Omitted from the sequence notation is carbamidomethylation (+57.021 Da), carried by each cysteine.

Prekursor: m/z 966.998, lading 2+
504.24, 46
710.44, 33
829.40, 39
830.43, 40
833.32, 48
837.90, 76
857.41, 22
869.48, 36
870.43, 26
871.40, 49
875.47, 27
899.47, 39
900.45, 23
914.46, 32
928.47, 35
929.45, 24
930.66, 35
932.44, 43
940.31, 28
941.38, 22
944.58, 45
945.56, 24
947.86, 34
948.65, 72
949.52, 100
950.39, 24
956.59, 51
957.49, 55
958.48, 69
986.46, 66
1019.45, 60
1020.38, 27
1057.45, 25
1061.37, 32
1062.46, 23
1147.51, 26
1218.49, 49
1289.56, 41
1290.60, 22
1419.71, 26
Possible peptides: {"ATGITSLAAQSVDTLSGGQR": 0.90}
Mods: none; Molecular formula: C79H137N25O31; Share of listed intensity explained: 25%; Bond coverage: 7 of 19; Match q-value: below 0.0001; Residues the ladder does not order: A1-L7, D13-L15, S16-R20
Ions assigned:
504.24: y5
833.32: y8
914.46: b10
932.44: y9
1019.45: y10
1020.38: y10 iso1
1147.51: y11
1218.49: y12
1289.56: y13
1290.60: y13 iso1

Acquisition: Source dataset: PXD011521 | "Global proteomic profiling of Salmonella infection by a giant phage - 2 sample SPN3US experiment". The protease here was trypsin. The instrument in this experiment was LTQ Orbitrap Velos. The fragment scans are low resolution (about ±0.5 m/z).